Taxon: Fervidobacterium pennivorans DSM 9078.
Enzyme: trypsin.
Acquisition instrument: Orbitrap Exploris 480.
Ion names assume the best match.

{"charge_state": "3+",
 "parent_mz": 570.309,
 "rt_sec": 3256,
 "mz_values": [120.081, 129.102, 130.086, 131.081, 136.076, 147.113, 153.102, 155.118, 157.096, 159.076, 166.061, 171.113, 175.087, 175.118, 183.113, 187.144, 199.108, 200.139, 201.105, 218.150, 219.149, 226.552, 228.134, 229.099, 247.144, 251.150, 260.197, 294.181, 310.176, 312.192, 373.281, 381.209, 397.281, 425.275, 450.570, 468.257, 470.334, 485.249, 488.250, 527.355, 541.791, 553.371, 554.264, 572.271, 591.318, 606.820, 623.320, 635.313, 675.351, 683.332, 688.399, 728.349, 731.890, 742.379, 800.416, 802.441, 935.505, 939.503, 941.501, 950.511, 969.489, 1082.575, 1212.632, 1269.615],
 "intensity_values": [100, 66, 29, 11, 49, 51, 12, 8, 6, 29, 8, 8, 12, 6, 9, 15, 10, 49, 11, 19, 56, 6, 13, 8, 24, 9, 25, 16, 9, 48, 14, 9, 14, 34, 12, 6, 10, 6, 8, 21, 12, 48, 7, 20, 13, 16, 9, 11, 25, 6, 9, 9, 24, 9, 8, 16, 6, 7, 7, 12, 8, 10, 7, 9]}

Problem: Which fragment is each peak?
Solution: 120.081 immonium F | 129.102 y1-H2O+ | 219.149 a2+ | 147.113 y1+ | 136.076 immonium Y | 200.139 y2-H2O+ | 130.086 y1-NH3+ | 675.351 y11++ | 731.890 y12++ | 247.144 b2+ | 218.150 y2+ | 606.820 y10++ | 591.318 b10++ | 450.570 y11+++ | 541.791 b9++ | 950.511 b8-H2O+ | 1082.575 b9+ | 381.209 y3+ | 1212.632 y10+ | 485.249 RDNV internal

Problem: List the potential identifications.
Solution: FVIHSIRDNVFYAK, 0.99